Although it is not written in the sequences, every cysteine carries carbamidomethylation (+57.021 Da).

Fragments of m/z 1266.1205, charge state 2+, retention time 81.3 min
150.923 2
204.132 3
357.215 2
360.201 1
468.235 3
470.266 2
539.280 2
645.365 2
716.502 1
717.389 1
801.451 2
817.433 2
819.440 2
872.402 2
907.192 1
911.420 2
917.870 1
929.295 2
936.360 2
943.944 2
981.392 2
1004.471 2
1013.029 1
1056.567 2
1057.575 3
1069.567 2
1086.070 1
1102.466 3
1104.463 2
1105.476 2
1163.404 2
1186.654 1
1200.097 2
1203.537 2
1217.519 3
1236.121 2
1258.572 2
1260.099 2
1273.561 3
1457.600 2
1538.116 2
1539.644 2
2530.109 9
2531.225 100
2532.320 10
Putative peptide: LAFVDVATGSLGQGLGAACGM(ox)AYTGK
Confidence: 0.60
Alternatives: anything else, probability 0.40
Measured neutral mass: 2530.226 Da
Matched peaks:
150.923 2 = n/a
204.132 3 = y2
357.215 2 = n/a
360.201 1 = n/a
468.235 3 = n/a
470.266 2 = n/a
539.280 2 = y5
645.365 2 = b6
716.502 1 = n/a
717.389 1 = n/a
801.451 2 = n/a
817.433 2 = b8
819.440 2 = n/a
872.402 2 = n/a
907.192 1 = n/a
911.420 2 = n/a
917.870 1 = n/a
929.295 2 = n/a
936.360 2 = n/a
943.944 2 = y20++
981.392 2 = n/a
1004.471 2 = n/a
1013.029 1 = n/a
1056.567 2 = b11-H2O
1057.575 3 = n/a
1069.567 2 = n/a
1086.070 1 = n/a
1102.466 3 = y11
1104.463 2 = n/a
1105.476 2 = n/a
1163.404 2 = n/a
1186.654 1 = n/a
1200.097 2 = n/a
1203.537 2 = n/a
1217.519 3 = n/a
1236.121 2 = n/a
1258.572 2 = n/a
1260.099 2 = n/a
1273.561 3 = n/a
1457.600 2 = n/a
1538.116 2 = n/a
1539.644 2 = n/a
2530.109 9 = n/a
2531.225 100 = prec
2532.320 10 = n/a

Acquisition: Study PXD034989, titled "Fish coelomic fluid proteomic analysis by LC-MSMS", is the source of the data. Peptides were produced with trypsin as the protease. Source instrument: timsTOF Pro.